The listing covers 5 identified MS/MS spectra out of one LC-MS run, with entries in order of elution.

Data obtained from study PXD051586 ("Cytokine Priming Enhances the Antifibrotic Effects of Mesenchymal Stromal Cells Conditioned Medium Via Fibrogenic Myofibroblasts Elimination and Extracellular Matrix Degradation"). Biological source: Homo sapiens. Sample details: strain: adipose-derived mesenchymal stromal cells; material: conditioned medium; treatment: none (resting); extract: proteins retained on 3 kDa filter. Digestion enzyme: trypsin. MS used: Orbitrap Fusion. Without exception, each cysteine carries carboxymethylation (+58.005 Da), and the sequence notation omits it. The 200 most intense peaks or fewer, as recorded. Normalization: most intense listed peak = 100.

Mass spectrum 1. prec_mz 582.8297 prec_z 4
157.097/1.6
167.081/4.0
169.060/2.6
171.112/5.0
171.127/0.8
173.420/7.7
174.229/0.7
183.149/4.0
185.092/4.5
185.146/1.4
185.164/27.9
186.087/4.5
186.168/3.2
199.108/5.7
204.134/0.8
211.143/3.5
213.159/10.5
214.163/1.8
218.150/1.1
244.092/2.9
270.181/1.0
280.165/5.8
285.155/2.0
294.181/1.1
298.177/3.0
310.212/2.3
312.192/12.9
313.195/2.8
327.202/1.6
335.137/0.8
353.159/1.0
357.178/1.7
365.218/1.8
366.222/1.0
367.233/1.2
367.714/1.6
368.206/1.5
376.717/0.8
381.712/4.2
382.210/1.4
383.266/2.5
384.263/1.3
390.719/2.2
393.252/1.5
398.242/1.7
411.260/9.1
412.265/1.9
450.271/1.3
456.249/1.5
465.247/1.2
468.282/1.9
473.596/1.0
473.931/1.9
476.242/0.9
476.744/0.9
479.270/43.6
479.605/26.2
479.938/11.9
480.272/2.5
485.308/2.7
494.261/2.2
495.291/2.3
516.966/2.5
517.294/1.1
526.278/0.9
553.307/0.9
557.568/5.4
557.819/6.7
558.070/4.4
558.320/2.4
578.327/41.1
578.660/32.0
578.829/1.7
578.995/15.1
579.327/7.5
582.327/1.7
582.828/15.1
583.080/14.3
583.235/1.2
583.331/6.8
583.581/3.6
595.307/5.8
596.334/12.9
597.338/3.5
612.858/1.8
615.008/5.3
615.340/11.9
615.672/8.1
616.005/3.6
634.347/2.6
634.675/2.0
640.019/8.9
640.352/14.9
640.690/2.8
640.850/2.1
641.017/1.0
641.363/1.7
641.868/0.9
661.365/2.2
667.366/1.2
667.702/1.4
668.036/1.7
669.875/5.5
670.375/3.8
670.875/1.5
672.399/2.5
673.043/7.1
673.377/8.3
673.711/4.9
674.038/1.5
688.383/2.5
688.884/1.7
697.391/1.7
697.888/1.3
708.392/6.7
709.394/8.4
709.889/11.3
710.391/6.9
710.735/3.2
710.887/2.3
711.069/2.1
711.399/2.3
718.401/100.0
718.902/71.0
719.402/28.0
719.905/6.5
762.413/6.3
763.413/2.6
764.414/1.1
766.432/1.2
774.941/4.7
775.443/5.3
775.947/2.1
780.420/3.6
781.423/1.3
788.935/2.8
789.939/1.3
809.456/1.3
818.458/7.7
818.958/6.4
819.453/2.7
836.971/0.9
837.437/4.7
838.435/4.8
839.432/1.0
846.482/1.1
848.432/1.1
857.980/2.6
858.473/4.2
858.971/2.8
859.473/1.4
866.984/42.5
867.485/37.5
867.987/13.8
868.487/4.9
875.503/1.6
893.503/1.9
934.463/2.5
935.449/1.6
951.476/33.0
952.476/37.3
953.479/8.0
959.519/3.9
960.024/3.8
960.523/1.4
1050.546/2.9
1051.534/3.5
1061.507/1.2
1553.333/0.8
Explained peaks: 157.097 = internal VG; 167.081 = internal PS-18; 171.112 = a2; 183.149 = internal PI-28; 185.092 = internal PS; 185.164 = internal IV-28; 186.087 = internal GQ; 186.168 = internal IV-28 M+1; 199.108 = b2; 211.143 = internal PI; 213.159 = internal IV; 214.163 = internal IV M+1; 270.181 = internal IVG; 280.165 = internal PSI-18; 285.155 = internal VGQ; 294.181 = b3-18; 298.177 = internal PSI; 310.212 = internal PIV; 312.192 = b3; 313.195 = b3 M+1; 367.233 = internal PIVG; 382.210 = internal VGQP; 383.266 = a4; 393.252 = b4-18; 398.242 = internal IVGQ; 411.260 = b4; 412.265 = b4 M+1; 450.271 = b5-18; 468.282 = b5; 479.270 = y13^3; 479.605 = y13^3 M+1; 479.938 = y13^3 M+2; 480.272 = y13^3 M+3; 495.291 = internal PIVGQ; 516.966 = y14^3; 557.568 = y21^4; 557.819 = y21^4 M+1; 558.070 = y21^4 M+2; 558.320 = y21^4 M+3; 578.327 = y16^3; 578.660 = y16^3 M+1; 578.995 = y16^3 M+2; 579.327 = y16^3 M+3; 582.828 = precursor^4; 583.080 = precursor^4 M+1; 583.331 = precursor^4 M+2; 583.581 = precursor^4 M+3; 596.334 = b6; 597.338 = b6 M+1; 612.858 = y10^2; 640.019 = y18^3; 640.352 = y18^3 M+1; 640.690 = y18^3 M+2; 661.365 = y12-17^2; 669.875 = y12^2; 670.375 = y12^2 M+1; 670.875 = y12^2 M+2; 673.043 = y19^3; 673.377 = y19^3 M+1; 673.711 = y19^3 M+2; 709.889 = y13-17^2; 710.391 = y13-17^2 M+1; 710.735 = y20^3; 710.887 = y13-17^2 M+2; 711.069 = y20^3 M+1; 711.399 = y20^3 M+2; 718.401 = y13^2; 718.902 = y13^2 M+1; 719.402 = y13^2 M+2; 719.905 = y13^2 M+3; 762.413 = b8-18; 763.413 = b8-18 M+1; 764.414 = b8-18 M+2; 766.432 = y14-17^2; 774.941 = y14^2; 775.443 = y14^2 M+1; 775.947 = y14^2 M+2; 780.420 = b8; 781.423 = b8 M+1; 809.456 = y15-18^2; 818.458 = y15^2; 818.958 = y15^2 M+1; 819.453 = y15^2 M+2; 857.980 = y16-18^2; 858.473 = y16-17^2; 858.971 = y16-17^2 M+1; 859.473 = y16-17^2 M+2; 866.984 = y16^2; 867.485 = y16^2 M+1; 867.987 = y16^2 M+2; 868.487 = y16^2 M+3; 875.503 = b9-18; 893.503 = b9; 959.519 = y18^2; 960.024 = y18^2 M+1; 960.523 = y18^2 M+2
First choice: TPIVGQPSIPGGPVRLCPGRIR
Conf.: good
Cleavages seen: 11 of 21; Observed mass: 2327.290 Da

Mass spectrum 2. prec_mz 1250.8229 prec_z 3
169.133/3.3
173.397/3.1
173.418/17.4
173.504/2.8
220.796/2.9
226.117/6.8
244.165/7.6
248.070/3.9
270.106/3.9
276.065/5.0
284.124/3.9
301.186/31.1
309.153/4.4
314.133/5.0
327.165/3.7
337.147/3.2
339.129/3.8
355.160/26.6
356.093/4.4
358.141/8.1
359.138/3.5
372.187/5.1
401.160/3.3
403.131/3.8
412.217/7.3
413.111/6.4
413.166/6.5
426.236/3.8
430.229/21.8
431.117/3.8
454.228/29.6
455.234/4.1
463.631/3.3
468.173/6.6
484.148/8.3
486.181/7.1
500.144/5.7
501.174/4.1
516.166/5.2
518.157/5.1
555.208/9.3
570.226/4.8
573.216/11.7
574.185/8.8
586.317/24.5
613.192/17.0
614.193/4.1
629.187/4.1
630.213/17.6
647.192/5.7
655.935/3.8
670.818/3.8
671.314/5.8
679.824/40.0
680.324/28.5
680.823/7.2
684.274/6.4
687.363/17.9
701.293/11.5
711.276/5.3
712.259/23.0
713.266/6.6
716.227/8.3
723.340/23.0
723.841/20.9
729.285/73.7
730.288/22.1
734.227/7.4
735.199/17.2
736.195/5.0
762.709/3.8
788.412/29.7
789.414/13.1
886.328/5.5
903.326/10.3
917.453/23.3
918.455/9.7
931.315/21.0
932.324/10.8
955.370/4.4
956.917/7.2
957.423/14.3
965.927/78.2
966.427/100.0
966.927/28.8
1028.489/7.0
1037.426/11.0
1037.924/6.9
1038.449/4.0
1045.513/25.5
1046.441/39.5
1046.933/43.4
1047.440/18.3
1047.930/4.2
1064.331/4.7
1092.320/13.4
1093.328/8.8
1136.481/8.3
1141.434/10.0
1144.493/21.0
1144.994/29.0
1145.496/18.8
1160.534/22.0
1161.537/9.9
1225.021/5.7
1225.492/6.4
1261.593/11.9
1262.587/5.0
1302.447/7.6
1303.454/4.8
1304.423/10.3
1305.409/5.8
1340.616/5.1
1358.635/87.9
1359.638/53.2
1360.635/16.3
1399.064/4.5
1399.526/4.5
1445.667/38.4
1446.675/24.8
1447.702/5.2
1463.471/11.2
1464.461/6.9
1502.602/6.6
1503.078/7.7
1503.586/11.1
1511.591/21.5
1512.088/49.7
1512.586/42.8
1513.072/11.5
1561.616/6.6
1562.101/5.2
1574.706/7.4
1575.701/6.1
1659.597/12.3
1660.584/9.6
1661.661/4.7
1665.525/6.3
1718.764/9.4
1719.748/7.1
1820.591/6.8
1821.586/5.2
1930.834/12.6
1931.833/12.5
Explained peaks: 226.117 = internal PGA; 244.165 = y2; 248.070 = a2; 270.106 = internal PDG; 276.065 = b2; 284.124 = internal PEG; 301.186 = y3; 314.133 = internal ESP; 355.160 = internal PGAE; 356.093 = b3-17; 358.141 = internal CPV; 412.217 = y4-18; 413.111 = b4-17; 413.166 = internal PEGE; 430.229 = y4; 454.228 = internal PGAEV; 455.234 = internal PGAEV M+1; 484.148 = b5-17; 486.181 = internal PDGSE; 501.174 = b5; 573.216 = internal PDGSES; 586.317 = y6; 613.192 = b6-17; 614.193 = b6-17 M+1; 630.213 = b6; 670.818 = y13-18^2; 671.314 = y13-17^2; 679.824 = y13^2; 680.324 = y13^2 M+1; 680.823 = y13^2 M+2; 687.363 = y7; 701.293 = a7; 711.276 = b7-18; 712.259 = b7-17; 713.266 = b7-17 M+1; 723.340 = y14^2; 723.841 = y14^2 M+1; 729.285 = b7; 730.288 = b7 M+1; 788.412 = y8; 789.414 = y8 M+1; 917.453 = y9; 918.455 = y9 M+1; 955.370 = b9; 956.917 = y19-18^2; 957.423 = y19-17^2; 965.927 = y19^2; 966.427 = y19^2 M+1; 966.927 = y19^2 M+2; 1028.489 = y10-17; 1037.426 = y20-18^2; 1037.924 = y20-18^2 M+1; 1045.513 = y10; 1046.441 = y20^2; 1141.434 = b11; 1144.493 = y22^2; 1144.994 = y22^2 M+1; 1145.496 = y22^2 M+2; 1160.534 = y11; 1161.537 = y11 M+1; 1261.593 = y12; 1262.587 = y12 M+1; 1302.447 = b12; 1303.454 = b12 M+1; 1340.616 = y13-18; 1358.635 = y13; 1359.638 = y13 M+1; 1360.635 = y13 M+2; 1445.667 = y14; 1446.675 = y14 M+1; 1463.471 = b13; 1503.078 = y28-17^2; 1503.586 = y28-17^2 M+1; 1511.591 = y28^2; 1512.088 = y28^2 M+1; 1512.586 = y28^2 M+2; 1574.706 = y15; 1575.701 = y15 M+1; 1659.597 = b15; 1718.764 = y17; 1820.591 = b16; 1821.586 = b16 M+1; 1930.834 = y19; 1931.833 = y19 M+1
First choice: NCPGAEVPEGECCPVCPDGSESPTDQETTGVEGPK
Conf.: firm
Cleavages seen: 24 of 34; Observed mass: 3749.447 Da

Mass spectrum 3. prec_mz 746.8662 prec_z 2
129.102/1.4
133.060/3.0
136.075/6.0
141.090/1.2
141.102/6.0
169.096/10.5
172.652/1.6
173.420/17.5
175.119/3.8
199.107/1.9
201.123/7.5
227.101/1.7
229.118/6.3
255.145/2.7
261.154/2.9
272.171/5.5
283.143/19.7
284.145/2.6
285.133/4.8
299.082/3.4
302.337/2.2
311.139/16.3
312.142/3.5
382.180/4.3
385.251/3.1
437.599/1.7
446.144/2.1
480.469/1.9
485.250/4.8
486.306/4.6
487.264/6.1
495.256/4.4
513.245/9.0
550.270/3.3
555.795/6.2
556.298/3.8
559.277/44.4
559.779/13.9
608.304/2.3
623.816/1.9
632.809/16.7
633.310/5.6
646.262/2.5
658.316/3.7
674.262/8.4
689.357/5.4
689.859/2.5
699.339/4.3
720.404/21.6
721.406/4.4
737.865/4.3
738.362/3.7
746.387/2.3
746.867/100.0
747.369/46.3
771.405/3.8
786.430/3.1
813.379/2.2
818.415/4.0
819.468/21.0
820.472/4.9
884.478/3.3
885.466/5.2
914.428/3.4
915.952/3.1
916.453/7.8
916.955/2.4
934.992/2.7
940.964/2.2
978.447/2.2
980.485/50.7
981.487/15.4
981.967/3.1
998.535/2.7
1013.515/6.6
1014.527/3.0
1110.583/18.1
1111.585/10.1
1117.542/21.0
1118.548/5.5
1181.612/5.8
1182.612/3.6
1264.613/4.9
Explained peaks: 175.119 = y1; 201.123 = a2; 229.118 = b2; 255.145 = y2-17; 272.171 = y2; 285.133 = internal FH; 299.082 = internal HC; 385.251 = y3; 485.250 = a4; 486.306 = y4; 513.245 = b4; 550.270 = y9-18^2; 559.277 = y9^2; 559.779 = y9^2 M+1; 632.809 = y10^2; 633.310 = y10^2 M+1; 646.262 = a5; 674.262 = b5; 689.357 = y11^2; 689.859 = y11^2 M+1; 720.404 = y6; 721.406 = y6 M+1; 737.865 = precursor-18^2; 738.362 = precursor-18^2 M+1; 746.867 = precursor^2; 747.369 = precursor^2 M+1; 819.468 = y7; 820.472 = y7 M+1; 980.485 = y8; 981.487 = y8 M+1; 1117.542 = y9; 1118.548 = y9 M+1; 1264.613 = y10
First choice: DLFHCVSFTLPR
Conf.: firm
Cleavages seen: 10 of 11; Observed mass: 1491.718 Da

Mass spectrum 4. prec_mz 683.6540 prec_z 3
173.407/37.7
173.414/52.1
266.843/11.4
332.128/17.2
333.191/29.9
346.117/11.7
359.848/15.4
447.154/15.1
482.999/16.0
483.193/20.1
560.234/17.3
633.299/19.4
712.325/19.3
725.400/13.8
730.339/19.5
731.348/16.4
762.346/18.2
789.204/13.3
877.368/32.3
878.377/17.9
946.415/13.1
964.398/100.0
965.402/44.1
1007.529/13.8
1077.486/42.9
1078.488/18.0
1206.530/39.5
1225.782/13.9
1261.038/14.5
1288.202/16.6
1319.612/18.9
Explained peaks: 332.128 = b3; 333.191 = y2; 447.154 = internal CVDA; 633.299 = y5; 730.339 = b7; 731.348 = b7 M+1; 762.346 = y6; 877.368 = y7; 878.377 = y7 M+1; 964.398 = y8; 965.402 = y8 M+1; 1077.486 = y9; 1078.488 = y9 M+1; 1206.530 = y10; 1319.612 = y11
First choice: GLCVDALIELSDENADWK
Conf.: firm
Cleavages seen: 9 of 17; Observed mass: 2047.940 Da

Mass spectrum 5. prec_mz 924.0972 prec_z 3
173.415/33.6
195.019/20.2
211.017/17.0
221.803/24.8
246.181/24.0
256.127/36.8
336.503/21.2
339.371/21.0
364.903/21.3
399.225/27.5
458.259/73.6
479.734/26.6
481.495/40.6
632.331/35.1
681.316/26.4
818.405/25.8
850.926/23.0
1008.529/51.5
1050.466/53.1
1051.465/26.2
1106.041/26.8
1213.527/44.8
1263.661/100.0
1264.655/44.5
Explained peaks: 246.181 = y2; 256.127 = internal PAS; 399.225 = y7^2; 458.259 = y4; 632.331 = y12^2; 818.405 = b7; 1008.529 = y9; 1050.466 = b9; 1051.465 = b9 M+1; 1213.527 = b10; 1263.661 = y12; 1264.655 = y12 M+1
First choice: TPMEIFVCAYFM[Oxidation]PASPNPELPDVK
Conf.: good
Cleavages seen: 8 of 23; Observed mass: 2769.270 Da